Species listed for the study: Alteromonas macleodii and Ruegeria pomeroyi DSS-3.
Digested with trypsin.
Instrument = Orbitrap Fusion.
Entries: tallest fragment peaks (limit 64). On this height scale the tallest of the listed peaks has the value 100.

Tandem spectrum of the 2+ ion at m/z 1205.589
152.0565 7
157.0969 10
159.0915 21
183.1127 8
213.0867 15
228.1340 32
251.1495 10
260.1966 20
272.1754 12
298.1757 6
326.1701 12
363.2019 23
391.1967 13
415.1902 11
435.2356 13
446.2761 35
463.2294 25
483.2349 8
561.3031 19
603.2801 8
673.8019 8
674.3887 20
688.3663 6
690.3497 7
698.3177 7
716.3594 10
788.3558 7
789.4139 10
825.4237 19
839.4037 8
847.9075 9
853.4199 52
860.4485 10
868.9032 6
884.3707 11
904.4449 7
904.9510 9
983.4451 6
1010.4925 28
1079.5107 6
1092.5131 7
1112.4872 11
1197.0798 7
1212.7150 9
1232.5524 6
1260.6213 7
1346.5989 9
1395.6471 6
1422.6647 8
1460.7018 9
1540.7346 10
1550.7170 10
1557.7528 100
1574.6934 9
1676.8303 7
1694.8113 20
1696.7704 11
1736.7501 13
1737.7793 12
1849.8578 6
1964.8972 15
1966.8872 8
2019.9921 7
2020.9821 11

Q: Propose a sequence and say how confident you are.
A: VGAYPDIHPEASNAQADIDWLK (almost certain, 99%)

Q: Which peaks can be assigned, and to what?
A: 157.0969 [b2] | 159.0915 [immonium W] | 213.0867 [int PD] | 228.1340 [b3] | 251.1495 [int IH] | 260.1966 [y2] | 326.1701 [int PDI] | 363.2019 [a4] | 391.1967 [b4] | 446.2761 [y3] | 463.2294 [int PDIH] | 561.3031 [y4] | 603.2801 [b6] | 674.3887 [y5] | 688.3663 [a7] | 716.3594 [b7] | 789.4139 [y6] | 825.4237 [a8] | 839.4037 [y15-17^2] | 847.9075 [y15^2] | 853.4199 [b8] | 860.4485 [y7] | 868.9032 [b17^2] | 904.4449 [y16^2] | 904.9510 [y16^2+i] | 1010.4925 [y18^2] | 1079.5107 [b10] | 1197.0798 [precursor-17^2] | 1260.6213 [y11] | 1422.6647 [b14] | 1460.7018 [y13] | 1540.7346 [y14-17] | 1550.7170 [b15] | 1557.7528 [y14] | 1694.8113 [y15] | 1849.8578 [b18] | 1964.8972 [b19] | 2019.9921 [y18] | 2020.9821 [y18+i]

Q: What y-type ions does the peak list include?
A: y2, y3, y4, y5, y6, y7, y11, y13, y14, y15, y16 and y18.

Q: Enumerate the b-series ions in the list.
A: b2, b3, b4, b6, b7, b8, b10, b14, b15, b17, b18 and b19.

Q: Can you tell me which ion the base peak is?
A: The peak at m/z 1557.7528 is the ion y14, which here means the last 14 residues (PEASNAQADIDWLK), charge 1+.